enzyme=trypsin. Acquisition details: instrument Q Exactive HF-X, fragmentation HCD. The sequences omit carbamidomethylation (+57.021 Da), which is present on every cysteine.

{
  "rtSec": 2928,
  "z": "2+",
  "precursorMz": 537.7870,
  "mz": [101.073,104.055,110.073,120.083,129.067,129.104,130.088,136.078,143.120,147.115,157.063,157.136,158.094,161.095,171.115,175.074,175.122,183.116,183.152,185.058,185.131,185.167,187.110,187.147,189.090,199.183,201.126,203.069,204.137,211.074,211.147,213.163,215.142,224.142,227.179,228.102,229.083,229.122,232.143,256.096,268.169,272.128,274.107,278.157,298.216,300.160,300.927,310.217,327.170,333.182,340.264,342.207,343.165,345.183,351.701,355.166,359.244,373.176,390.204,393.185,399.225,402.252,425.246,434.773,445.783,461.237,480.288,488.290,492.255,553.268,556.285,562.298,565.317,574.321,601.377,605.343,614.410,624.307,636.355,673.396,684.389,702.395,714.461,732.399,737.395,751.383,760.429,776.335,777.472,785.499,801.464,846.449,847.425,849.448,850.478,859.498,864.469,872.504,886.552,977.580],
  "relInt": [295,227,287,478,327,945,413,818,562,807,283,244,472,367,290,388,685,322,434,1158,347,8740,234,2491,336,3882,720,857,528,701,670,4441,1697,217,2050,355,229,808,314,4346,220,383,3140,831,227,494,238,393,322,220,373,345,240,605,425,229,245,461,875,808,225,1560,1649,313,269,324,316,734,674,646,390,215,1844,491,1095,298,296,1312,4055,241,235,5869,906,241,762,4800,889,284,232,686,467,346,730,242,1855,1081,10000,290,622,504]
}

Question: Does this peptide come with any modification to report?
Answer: Yes. To report: deamidation on N1.

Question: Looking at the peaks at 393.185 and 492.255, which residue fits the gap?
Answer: For a gap of 99.070, the match is valine (V), with residue mass 99.068.

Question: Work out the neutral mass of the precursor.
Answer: Mass (neutral) 1073.559 Da, computed as (m/z − 1.00728) × 2.

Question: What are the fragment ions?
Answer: 104.055 = imm(M); 129.104 = y1-18; 130.088 = y1-17; 147.115 = y1; 175.074 = a2; 185.058 = b2-18; 203.069 = b2; 256.096 = b3-18; 268.169 = internal AVP; 274.107 = b3; 278.157 = y2; 310.217 = internal VPL; 345.183 = a4; 351.701 = y6^2+; 355.166 = b4-18; 373.176 = b4; 393.185 = y3; 425.246 = internal PLVD; 492.255 = y4; 556.285 = internal PLVDM; 605.343 = y5; 684.389 = y6-18; 702.395 = y6; 801.464 = y7; 872.504 = y8

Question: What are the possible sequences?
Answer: N[+0.9840]SAVPLVDMK
Confidence: 0.99